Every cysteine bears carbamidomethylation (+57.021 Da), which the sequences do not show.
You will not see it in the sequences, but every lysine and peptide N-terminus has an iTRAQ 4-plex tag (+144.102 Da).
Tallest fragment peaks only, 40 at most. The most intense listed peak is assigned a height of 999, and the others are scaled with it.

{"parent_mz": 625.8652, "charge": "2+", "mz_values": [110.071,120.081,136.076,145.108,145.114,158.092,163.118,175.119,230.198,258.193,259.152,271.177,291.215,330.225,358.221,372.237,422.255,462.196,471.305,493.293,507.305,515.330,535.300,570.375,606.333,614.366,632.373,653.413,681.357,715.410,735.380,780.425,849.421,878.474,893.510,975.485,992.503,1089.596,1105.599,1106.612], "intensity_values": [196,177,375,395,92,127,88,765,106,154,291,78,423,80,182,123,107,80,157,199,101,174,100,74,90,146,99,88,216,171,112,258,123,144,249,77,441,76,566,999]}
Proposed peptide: NVLVTLYER [99%]
Formula: C54[13C]3H95N14[15N]O16
Monoisotopic mass: 1249.7152 Da
Explained intensity: 38%
From protein: SPARC (Sparc, P07214)
Residues: 172-180
Protein's organism: Mus musculus
Measured neutral mass: 1249.716 Da
Residues the ladder does not order: T5-E8
Interpreted peaks: y1 175.119 | y5 681.357 | y6 780.425 | y7 893.510 | b1 259.152 | b2 358.221 | b3 471.305 | b4 570.375 | y1-NH3 158.092 | b5-H2O 653.413 | a2 330.225 | imm(Y) 136.076 | intact tag 145.108

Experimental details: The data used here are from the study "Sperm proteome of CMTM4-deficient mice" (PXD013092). Taxonomy: Mus musculus. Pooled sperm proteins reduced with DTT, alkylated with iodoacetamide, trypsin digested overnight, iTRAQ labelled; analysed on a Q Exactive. Digestion was done with trypsin. The spectra were recorded on Q Exactive.